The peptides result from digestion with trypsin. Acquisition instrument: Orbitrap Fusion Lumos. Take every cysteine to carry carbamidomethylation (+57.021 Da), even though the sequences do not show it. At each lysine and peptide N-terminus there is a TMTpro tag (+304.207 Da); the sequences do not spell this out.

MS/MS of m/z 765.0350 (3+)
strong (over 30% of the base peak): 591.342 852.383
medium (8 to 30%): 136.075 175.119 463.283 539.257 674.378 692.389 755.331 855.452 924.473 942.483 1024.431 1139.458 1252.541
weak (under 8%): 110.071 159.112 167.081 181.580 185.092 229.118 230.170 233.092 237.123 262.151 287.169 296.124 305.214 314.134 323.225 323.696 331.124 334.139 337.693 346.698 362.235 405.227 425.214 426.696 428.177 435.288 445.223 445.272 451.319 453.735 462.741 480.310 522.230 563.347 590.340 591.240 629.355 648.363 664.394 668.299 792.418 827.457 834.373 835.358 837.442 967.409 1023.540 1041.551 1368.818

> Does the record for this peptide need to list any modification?
No.

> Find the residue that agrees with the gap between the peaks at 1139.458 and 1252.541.
The spacing comes out at 113.083. That corresponds to leucine or isoleucine (L/I), residue mass 113.084.

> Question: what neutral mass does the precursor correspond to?
2292.083 Da, which is the difference m/z − 1.00728 multiplied by 3.

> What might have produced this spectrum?
GTQTYSVLDGDPSENYSR (0.99)

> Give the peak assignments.
136.075 Imm-Y; 167.081 int(PS-H2O); 175.119 y1; 185.092 int(PS); 229.118 int(LD); 262.151 y2; 296.124 int(PSE-H2O); 305.214 cleaved tag; 314.134 int(PSE); 331.124 int(SEN); 362.235 b1; 425.214 y3; 426.696 y7++; 428.177 int(PSEN); 435.288 a2; 445.272 b2-H2O; 463.283 b2; 522.230 y4-NH3; 539.257 y4; 563.347 a3; 591.240 int(PSENY); 591.342 b3; 664.394 a4; 668.299 y5; 674.378 b4-H2O; 692.389 b4; 755.331 y6; 827.457 a5; 834.373 y7-H2O; 835.358 y7-NH3; 837.442 b5-H2O; 852.383 y7; 855.452 b5; 924.473 b6-H2O; 942.483 b6; 967.409 y8; 1023.540 b7-H2O; 1024.431 y9; 1041.551 b7; 1139.458 y10; 1252.541 y11

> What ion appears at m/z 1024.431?
The identity of the m/z 1024.431 peak is y9: the last 9 residues (GDPSENYSR), charge 1+.

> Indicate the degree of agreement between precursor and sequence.
We calculate m/z 765.0350, so the error is 0.0 ppm.

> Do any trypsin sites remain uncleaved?
No missed sites.

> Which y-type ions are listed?
y1, y2, y3, y4, y5, y6, y7, y8, y9, y10 and y11.